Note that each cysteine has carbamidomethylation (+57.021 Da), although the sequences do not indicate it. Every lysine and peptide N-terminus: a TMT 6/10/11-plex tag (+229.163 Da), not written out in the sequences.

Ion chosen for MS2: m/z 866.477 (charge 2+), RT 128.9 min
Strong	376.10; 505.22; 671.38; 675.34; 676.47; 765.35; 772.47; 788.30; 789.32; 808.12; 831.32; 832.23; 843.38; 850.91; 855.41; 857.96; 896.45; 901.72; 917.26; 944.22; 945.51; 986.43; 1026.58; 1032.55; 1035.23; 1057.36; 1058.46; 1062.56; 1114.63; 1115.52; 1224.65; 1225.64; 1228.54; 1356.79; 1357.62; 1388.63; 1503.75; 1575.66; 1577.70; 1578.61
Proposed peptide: DYYCILGIEK (prob. 99%)
Modified residues: only the fixed ones
Chemical formula: C74[13C]8H128N14[15N]2O22S
Calculated monoisotopic mass: 1730.9319 Da
Matched intensity: 43%
Bonds covered: 8 of 9
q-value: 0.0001
Source protein: DnaJ homolog subfamily B member 4 (DNAJB4, Q9UDY4)
Residues: 4-13
Protein's organism: Homo sapiens
Neutral mass: 1730.939 Da
Ions assigned:
675.34  y(4)
788.30  y(5)
1057.36  b(6)
789.32  y(5) 13C
831.32  b(4)
505.22  y(2)
676.47  y(4) 13C
1114.63  b(7)
944.22  b(5)
376.10  y(1)
671.38  b(3)
832.23  b(4) 13C
1356.79  b(9)
901.72  y(6)
1115.52  b(7) 13C
1224.65  y(8)

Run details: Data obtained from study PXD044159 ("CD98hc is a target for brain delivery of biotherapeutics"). Species: Homo sapiens. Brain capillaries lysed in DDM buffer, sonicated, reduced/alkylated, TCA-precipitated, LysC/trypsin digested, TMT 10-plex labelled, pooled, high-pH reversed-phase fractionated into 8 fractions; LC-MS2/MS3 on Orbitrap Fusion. Cleaved with trypsin. How were the spectra acquired? On Orbitrap Fusion, using CID. Fragment tolerance: 0.5 m/z.